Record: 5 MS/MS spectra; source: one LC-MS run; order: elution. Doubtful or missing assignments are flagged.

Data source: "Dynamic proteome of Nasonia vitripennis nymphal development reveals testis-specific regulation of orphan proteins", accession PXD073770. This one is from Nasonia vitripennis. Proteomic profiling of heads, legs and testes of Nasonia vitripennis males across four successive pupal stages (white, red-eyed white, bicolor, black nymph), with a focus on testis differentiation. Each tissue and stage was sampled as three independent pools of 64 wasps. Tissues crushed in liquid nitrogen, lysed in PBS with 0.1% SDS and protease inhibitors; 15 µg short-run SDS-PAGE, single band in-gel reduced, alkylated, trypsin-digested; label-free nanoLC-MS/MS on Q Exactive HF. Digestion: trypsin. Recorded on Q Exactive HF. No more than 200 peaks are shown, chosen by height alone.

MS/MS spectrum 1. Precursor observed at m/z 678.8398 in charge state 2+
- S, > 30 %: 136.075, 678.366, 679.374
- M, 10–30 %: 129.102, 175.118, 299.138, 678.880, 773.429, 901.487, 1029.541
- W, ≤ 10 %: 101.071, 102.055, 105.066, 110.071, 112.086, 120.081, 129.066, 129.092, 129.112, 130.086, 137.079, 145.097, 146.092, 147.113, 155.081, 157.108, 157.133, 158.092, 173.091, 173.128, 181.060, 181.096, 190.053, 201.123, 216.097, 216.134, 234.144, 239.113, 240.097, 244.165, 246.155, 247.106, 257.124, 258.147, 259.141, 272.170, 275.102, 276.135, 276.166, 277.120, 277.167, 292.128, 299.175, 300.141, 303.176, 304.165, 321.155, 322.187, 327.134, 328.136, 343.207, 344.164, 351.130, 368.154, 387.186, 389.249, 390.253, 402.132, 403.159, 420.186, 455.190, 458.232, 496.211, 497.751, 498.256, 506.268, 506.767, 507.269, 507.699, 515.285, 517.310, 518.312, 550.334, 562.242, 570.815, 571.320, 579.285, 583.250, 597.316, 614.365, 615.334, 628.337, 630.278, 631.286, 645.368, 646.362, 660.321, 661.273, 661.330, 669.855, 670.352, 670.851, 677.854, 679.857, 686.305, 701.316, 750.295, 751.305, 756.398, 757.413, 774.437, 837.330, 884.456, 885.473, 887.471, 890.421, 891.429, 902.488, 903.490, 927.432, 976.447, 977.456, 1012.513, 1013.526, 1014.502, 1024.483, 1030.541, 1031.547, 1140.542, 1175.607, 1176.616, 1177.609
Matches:
- YYQQQQQLTR as its M+1 isotope: 0.99
PTMs: none
Peak assignments:
m/z 101.071: immonium Q
m/z 112.086: immonium R-17
m/z 129.112: immonium R
m/z 136.075: immonium Y
m/z 137.079: immonium Y 13C
m/z 157.108: y1-18
m/z 158.092: y1-17
m/z 175.118: y1
m/z 257.124: internal-QQ
m/z 259.141: y2-17
m/z 276.166: y2
m/z 277.167: y2 13C
m/z 292.128: internal-YQ
m/z 299.138: a2
m/z 300.141: a2 13C
m/z 327.134: b2
m/z 328.136: b2 13C
m/z 389.249: y3
m/z 390.253: y3 13C
m/z 420.186: internal-YQQ
m/z 455.190: b3
m/z 506.268: y8-18^2
m/z 506.767: y8-18^2 13C
m/z 507.269: y8-18^2 13C2
m/z 517.310: y4
m/z 518.312: y4 13C
m/z 583.250: b4
m/z 628.337: y5-17
m/z 645.368: y5
m/z 756.398: y6-17
m/z 773.429: y6
m/z 774.437: y6 13C
m/z 884.456: y7-17
m/z 901.487: y7
m/z 902.488: y7 13C
m/z 903.490: y7 13C2
m/z 1012.513: y8-17
m/z 1029.541: y8
m/z 1030.541: y8 13C
m/z 1031.547: y8 13C2

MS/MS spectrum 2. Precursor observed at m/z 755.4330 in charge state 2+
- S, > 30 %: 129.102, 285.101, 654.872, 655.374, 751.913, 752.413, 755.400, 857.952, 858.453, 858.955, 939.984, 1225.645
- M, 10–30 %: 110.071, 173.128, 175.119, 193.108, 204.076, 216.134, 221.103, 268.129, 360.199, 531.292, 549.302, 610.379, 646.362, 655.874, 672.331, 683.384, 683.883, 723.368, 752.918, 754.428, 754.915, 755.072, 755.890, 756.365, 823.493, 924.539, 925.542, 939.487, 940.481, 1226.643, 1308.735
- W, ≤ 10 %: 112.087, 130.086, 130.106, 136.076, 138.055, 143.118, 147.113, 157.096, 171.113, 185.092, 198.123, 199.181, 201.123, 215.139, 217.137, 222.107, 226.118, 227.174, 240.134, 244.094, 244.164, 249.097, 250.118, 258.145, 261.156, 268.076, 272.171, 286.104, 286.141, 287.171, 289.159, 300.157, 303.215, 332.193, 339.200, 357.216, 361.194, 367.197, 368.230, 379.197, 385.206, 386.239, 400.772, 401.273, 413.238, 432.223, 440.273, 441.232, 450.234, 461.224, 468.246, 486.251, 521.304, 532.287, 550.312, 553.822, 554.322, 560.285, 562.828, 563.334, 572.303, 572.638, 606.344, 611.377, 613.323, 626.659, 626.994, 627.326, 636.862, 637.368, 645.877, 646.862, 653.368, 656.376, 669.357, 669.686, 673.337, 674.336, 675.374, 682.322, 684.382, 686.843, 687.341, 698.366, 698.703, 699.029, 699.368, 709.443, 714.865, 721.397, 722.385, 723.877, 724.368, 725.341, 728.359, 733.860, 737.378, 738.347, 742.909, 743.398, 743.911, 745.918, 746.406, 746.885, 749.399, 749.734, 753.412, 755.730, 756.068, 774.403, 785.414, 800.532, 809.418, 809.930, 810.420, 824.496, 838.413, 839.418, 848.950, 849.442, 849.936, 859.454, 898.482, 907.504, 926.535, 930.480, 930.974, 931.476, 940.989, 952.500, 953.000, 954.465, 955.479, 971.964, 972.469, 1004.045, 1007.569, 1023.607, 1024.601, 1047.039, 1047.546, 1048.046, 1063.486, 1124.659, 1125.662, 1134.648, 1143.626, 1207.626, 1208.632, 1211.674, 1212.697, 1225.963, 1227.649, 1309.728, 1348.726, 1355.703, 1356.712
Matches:
- SLPSTVTNVGLHKR as its M+1 isotope: 0.99
PTMs: none
Peak assignments:
m/z 110.071: immonium H
m/z 112.087: immonium R-17
m/z 173.128: a2
m/z 175.119: y1
m/z 201.123: b2
m/z 268.129: internal-PST-18
m/z 286.141: internal-PST
m/z 303.215: y2
m/z 357.216: a4
m/z 367.197: b4-18
m/z 385.206: b4
m/z 440.273: y3
m/z 468.246: b5-18
m/z 486.251: b5
m/z 553.822: y10-18^2
m/z 554.322: y10-17^2
m/z 562.828: y10^2
m/z 563.334: y10^2 13C
m/z 606.344: y11^2
m/z 610.379: y5
m/z 611.377: y5 13C
m/z 645.877: y12-18^2
m/z 646.362: y12-17^2
m/z 646.862: y12-17^2 13C
m/z 654.872: y12^2
m/z 655.374: y12^2 13C
m/z 655.874: y12^2 13C2
m/z 656.376: y12^2 13C3
m/z 709.443: y6
m/z 745.918: p-18^2
m/z 746.406: p-17^2
m/z 823.493: y7
m/z 824.496: y7 13C
m/z 907.504: y8-17
m/z 924.539: y8
m/z 925.542: y8 13C
m/z 939.487: b10-17
m/z 1023.607: y9
m/z 1024.601: y9 13C
m/z 1124.659: y10
m/z 1125.662: y10 13C
m/z 1211.674: y11
m/z 1308.735: y12
m/z 1309.728: y12 13C

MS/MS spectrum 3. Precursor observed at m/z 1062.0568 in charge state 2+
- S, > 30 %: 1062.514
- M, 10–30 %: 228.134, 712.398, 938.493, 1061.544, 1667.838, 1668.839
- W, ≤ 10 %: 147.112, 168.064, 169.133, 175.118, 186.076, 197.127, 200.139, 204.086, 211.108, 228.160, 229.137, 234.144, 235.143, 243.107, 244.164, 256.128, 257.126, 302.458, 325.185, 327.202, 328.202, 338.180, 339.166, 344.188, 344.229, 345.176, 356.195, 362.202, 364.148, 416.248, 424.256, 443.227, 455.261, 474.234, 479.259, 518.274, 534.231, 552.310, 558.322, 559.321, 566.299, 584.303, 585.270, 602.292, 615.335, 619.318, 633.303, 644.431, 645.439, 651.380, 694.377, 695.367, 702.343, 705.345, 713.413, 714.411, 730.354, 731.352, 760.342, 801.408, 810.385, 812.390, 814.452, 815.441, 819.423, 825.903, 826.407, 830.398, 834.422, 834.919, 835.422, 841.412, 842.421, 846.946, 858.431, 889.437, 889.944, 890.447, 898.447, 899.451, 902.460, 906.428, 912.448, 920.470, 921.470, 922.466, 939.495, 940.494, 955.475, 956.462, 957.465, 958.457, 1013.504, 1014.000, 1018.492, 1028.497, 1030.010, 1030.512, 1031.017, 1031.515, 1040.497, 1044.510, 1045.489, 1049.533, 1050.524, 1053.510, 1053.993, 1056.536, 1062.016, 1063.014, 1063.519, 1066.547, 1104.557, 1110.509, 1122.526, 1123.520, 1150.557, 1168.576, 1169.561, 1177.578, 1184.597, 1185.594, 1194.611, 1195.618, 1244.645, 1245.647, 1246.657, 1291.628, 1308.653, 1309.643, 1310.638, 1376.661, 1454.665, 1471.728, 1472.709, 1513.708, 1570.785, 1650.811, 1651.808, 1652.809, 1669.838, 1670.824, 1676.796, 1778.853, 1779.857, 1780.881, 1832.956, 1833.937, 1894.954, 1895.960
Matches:
- VQVQPVYNQQPEPGPVQSK as its M+1 isotope: 0.99
PTMs: none
Peak assignments:
m/z 147.112: y1
m/z 169.133: internal-PV-28
m/z 197.127: internal-PV
m/z 200.139: a2
m/z 211.108: b2-17
m/z 228.134: b2
m/z 229.137: b2 13C
m/z 234.144: y2
m/z 243.107: internal-NQ
m/z 257.126: internal-QQ
m/z 325.185: internal-VQP
m/z 327.202: b3
m/z 328.202: b3 13C
m/z 344.188: y3-18
m/z 345.176: y3-17
m/z 356.195: internal-QVQ
m/z 362.202: y3
m/z 424.256: internal-VQPV
m/z 455.261: b4
m/z 474.234: internal-PVYN
m/z 479.259: internal-PGPVQ
m/z 534.231: internal-YNQQ
m/z 552.310: b5
m/z 558.322: y5
m/z 559.321: y5 13C
m/z 602.292: internal-PVYNQ
m/z 651.380: b6
m/z 695.367: y7-17
m/z 712.398: y7
m/z 730.354: internal-PVYNQQ
m/z 731.352: internal-PVYNQQ 13C
m/z 814.452: b7
m/z 825.903: y15-17^2
m/z 826.407: y15-17^2 13C
m/z 834.422: y15^2
m/z 834.919: y15^2 13C
m/z 835.422: y15^2 13C2
m/z 889.437: y16-18^2
m/z 889.944: y16-18^2 13C
m/z 890.447: y16-18^2 13C2
m/z 898.447: y16^2
m/z 921.470: y9-17
m/z 922.466: y9-17 13C
m/z 938.493: y9
m/z 939.495: y9 13C
m/z 940.494: y9 13C2
m/z 1049.533: y10-17
m/z 1056.536: b9
m/z 1061.544: p^2
m/z 1066.547: y10
m/z 1177.578: y11-17
m/z 1184.597: b10
m/z 1185.594: b10 13C
m/z 1194.611: y11
m/z 1195.618: y11 13C
m/z 1291.628: y12-17
m/z 1308.653: y12
m/z 1471.728: y13
m/z 1570.785: y14
m/z 1650.811: y15-17
m/z 1651.808: y15-17 13C
m/z 1652.809: y15-17 13C2
m/z 1667.838: y15
m/z 1668.839: y15 13C
m/z 1669.838: y15 13C2
m/z 1778.853: y16-17
m/z 1779.857: y16-17 13C
m/z 1894.954: y17
m/z 1895.960: y17 13C

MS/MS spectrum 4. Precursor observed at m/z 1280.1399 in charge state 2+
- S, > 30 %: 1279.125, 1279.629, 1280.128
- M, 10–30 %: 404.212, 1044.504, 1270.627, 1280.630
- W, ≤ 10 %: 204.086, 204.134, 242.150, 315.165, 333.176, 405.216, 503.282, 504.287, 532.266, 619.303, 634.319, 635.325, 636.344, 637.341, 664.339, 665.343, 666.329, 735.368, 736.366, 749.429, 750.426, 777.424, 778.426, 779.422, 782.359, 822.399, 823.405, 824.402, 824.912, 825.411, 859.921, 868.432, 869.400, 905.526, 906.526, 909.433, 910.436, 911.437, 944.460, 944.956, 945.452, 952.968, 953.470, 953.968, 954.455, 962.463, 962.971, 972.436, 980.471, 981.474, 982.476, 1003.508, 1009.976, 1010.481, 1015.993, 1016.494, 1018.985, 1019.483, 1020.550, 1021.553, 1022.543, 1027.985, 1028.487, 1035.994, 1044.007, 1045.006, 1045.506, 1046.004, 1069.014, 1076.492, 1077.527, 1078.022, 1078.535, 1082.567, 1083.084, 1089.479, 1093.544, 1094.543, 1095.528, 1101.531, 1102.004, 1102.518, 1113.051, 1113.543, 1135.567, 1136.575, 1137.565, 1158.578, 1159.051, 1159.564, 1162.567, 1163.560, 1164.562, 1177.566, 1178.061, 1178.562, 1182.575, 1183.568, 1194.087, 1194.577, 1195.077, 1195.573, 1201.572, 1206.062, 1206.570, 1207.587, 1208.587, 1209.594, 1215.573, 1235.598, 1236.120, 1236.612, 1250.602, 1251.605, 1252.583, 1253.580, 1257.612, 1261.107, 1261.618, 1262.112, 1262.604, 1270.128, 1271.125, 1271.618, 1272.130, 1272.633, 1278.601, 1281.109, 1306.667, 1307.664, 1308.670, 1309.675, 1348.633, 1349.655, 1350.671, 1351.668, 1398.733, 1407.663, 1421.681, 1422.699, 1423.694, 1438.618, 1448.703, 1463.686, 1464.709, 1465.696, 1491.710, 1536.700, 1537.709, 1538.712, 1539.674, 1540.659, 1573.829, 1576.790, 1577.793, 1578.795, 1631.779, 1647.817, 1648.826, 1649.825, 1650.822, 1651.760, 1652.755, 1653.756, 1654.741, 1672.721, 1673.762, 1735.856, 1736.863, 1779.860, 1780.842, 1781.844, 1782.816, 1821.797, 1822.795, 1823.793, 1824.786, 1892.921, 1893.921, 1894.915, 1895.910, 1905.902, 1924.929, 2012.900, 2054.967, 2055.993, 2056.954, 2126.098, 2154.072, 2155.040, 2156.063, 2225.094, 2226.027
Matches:
- GIALDGHLKDDDVN[Deamidated]LASSTMVAEGK as its M+2 isotope: 0.90
PTMs: deamidation on N14
Peak assignments:
m/z 204.134: y2
m/z 242.150: b3
m/z 315.165: y3-18
m/z 333.176: y3
m/z 404.212: y4
m/z 405.216: y4 13C
m/z 503.282: y5
m/z 504.287: y5 13C
m/z 634.319: y6
m/z 635.325: y6 13C
m/z 636.344: a7
m/z 664.339: b7
m/z 665.343: b7 13C
m/z 666.329: b13-18^2
m/z 735.368: y7
m/z 736.366: y7 13C
m/z 749.429: a8
m/z 750.426: a8 13C
m/z 777.424: b8
m/z 778.426: b8 13C
m/z 779.422: b8 13C2
m/z 822.399: y8
m/z 823.405: y8 13C
m/z 824.402: y8 13C2
m/z 825.411: y8 13C3
m/z 859.921: b17-17^2
m/z 868.432: b17^2
m/z 905.526: b9
m/z 906.526: b9 13C
m/z 909.433: y9
m/z 910.436: y9 13C
m/z 911.437: y9 13C2
m/z 953.470: b19-18^2
m/z 953.968: b19-18^2 13C
m/z 962.463: b19^2
m/z 962.971: b19^2 13C
m/z 980.471: y10
m/z 981.474: y10 13C
m/z 982.476: y10 13C2
m/z 1003.508: b10-17
m/z 1015.993: y19^2
m/z 1016.494: y19^2 13C
m/z 1018.985: b20-18^2
m/z 1019.483: b20-18^2 13C
m/z 1020.550: b10
m/z 1021.553: b10 13C
m/z 1027.985: b20^2
m/z 1028.487: b20^2 13C
m/z 1035.994: y20-17^2
m/z 1044.504: y20^2
m/z 1045.006: y20^2 13C
m/z 1045.506: y20^2 13C2
m/z 1046.004: y20^2 13C3
m/z 1069.014: b21-17^2
m/z 1077.527: b21^2
m/z 1078.022: b21^2 13C
m/z 1093.544: y11
m/z 1094.543: y11 13C
m/z 1102.004: y21^2
m/z 1113.051: b22^2
m/z 1135.567: b11
m/z 1136.575: b11 13C
m/z 1158.578: y22^2
m/z 1177.566: b23^2
m/z 1178.061: b23^2 13C
m/z 1178.562: b23^2 13C2
m/z 1194.087: y23^2
m/z 1206.062: b24^2
m/z 1206.570: b24^2 13C
m/z 1208.587: y12
m/z 1209.594: y12 13C
m/z 1250.602: b12
m/z 1251.605: b12 13C
m/z 1270.128: p-18^2
m/z 1270.627: p-18^2 13C
m/z 1271.125: p-18^2 13C2
m/z 1271.618: p-18^2 13C3
m/z 1279.125: p^2
m/z 1279.629: p^2 13C
m/z 1280.128: p^2 13C2
m/z 1280.630: p^2 13C3
m/z 1307.664: y13
m/z 1308.670: y13 13C
m/z 1309.675: y13 13C2
m/z 1349.655: b13
m/z 1422.699: y14
m/z 1423.694: y14 13C
m/z 1464.709: b14
m/z 1537.709: y15
m/z 1538.712: y15 13C
m/z 1577.793: b15
m/z 1578.795: b15 13C
m/z 1631.779: b16-17
m/z 1648.826: b16
m/z 1649.825: b16 13C
m/z 1650.822: b16 13C2
m/z 1652.755: y16
m/z 1653.756: y16 13C
m/z 1735.856: b17
m/z 1736.863: b17 13C
m/z 1780.842: y17
m/z 1781.844: y17 13C
m/z 1893.921: y18
m/z 1894.915: y18 13C
m/z 1895.910: y18 13C2
m/z 1905.902: b19-18
m/z 2054.967: b20
m/z 2154.072: b21
m/z 2225.094: b22

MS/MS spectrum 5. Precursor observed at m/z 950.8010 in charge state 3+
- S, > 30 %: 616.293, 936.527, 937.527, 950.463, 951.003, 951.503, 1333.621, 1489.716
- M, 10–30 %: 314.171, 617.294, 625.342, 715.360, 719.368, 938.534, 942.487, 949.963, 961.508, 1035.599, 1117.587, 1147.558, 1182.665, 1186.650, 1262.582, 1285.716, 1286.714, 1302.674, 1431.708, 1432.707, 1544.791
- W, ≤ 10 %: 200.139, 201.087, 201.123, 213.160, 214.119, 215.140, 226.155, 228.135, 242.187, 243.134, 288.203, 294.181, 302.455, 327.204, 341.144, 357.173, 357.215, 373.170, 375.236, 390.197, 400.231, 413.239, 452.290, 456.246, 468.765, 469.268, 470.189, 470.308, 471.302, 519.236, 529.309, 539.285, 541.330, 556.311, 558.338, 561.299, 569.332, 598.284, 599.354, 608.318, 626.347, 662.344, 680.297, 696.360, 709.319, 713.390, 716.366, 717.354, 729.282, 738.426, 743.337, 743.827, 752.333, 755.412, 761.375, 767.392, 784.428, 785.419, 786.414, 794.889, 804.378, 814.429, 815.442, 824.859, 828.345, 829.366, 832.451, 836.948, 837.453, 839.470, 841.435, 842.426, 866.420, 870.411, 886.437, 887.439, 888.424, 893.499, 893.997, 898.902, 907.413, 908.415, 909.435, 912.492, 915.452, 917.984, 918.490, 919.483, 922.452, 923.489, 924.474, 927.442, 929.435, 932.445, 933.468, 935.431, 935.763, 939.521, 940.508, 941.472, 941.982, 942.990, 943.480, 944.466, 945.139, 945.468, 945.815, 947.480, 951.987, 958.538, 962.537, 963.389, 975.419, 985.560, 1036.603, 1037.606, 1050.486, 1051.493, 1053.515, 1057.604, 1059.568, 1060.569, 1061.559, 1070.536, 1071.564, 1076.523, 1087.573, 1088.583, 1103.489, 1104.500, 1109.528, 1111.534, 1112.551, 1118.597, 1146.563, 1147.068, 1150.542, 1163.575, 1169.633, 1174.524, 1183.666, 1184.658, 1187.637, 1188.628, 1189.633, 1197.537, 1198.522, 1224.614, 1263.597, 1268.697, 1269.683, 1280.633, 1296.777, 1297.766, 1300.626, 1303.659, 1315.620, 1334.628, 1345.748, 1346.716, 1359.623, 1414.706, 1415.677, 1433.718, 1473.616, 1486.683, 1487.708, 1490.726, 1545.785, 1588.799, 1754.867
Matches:
- MQHM[Oxidation]GQVFQAGGAGSYFVPTLPQPQR as its M+2 isotope: 0.60
- M[Oxidation]QHMGQVFQAGGAGSYFVPTLPQPQR as its M+2 isotope: 0.35
Peak assignments (best match):
m/z 400.231: y3
m/z 468.765: y8^2
m/z 469.268: y8^2 13C
m/z 608.318: y5-17
m/z 625.342: y5
m/z 626.347: y5 13C
m/z 680.297: b13^2
m/z 729.282: b6
m/z 738.426: y6
m/z 743.337: b15-18^2
m/z 743.827: b15-17^2
m/z 752.333: b15^2
m/z 824.859: b16-18^2
m/z 828.345: b7
m/z 839.470: y7
m/z 919.483: y8-17
m/z 936.527: y8
m/z 937.527: y8 13C
m/z 938.534: y8 13C2
m/z 944.466: p-17^3
m/z 975.419: b8
m/z 1035.599: y9
m/z 1036.603: y9 13C
m/z 1037.606: y9 13C2
m/z 1060.569: y20^2
m/z 1103.489: b9
m/z 1104.500: b9 13C
m/z 1174.524: b10
m/z 1182.665: y10
m/z 1183.666: y10 13C
m/z 1345.748: y11